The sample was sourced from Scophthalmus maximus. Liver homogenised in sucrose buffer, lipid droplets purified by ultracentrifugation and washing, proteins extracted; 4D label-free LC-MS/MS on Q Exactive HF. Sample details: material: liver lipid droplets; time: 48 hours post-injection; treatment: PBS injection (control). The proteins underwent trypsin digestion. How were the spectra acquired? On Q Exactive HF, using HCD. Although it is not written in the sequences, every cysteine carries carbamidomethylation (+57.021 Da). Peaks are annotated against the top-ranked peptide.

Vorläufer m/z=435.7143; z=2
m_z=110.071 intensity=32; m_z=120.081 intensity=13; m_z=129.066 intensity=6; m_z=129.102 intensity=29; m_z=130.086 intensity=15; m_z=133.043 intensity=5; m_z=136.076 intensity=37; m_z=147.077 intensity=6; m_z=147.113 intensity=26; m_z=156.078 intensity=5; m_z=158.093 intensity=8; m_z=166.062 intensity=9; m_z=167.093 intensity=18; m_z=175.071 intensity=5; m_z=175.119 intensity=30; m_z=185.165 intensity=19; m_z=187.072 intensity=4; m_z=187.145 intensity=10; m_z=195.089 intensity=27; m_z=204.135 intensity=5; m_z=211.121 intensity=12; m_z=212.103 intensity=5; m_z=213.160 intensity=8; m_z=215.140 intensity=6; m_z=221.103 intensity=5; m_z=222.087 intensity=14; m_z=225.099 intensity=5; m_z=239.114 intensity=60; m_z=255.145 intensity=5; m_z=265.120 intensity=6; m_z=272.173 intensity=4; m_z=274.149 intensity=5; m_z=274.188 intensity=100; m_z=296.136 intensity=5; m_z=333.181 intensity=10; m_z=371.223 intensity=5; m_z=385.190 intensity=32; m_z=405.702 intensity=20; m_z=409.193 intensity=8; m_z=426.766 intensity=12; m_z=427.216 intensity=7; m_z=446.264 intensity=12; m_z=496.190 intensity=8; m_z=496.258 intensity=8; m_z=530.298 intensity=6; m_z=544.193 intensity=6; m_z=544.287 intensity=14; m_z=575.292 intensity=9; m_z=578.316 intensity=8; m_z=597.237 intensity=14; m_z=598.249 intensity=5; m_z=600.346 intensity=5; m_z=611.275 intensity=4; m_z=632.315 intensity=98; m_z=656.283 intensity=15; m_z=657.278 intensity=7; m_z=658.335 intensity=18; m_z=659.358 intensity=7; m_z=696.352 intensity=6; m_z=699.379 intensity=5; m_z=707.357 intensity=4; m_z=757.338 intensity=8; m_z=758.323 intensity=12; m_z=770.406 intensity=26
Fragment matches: 175.119 y1 | 274.188 y2 | 575.292 y4 | 632.315 y5 | 385.190 y6^2 | 239.114 b2 | 296.136 b3 | 597.237 b5 | 158.093 y1-NH3 | 221.103 b2-H2O | 211.121 a2 | 167.093 internal-HG-CO | 195.089 internal-HG | 496.190 internal-HGWD | 110.071 immonium H
Candidate: THGWDVR
Est. probability: 0.99
PTMs: none | Precursor mass error: -0.4 ppm | Intensity explained: 48% | Backbone bonds with an ion: 5 of 6 | Stretches of unproven order: W4-D5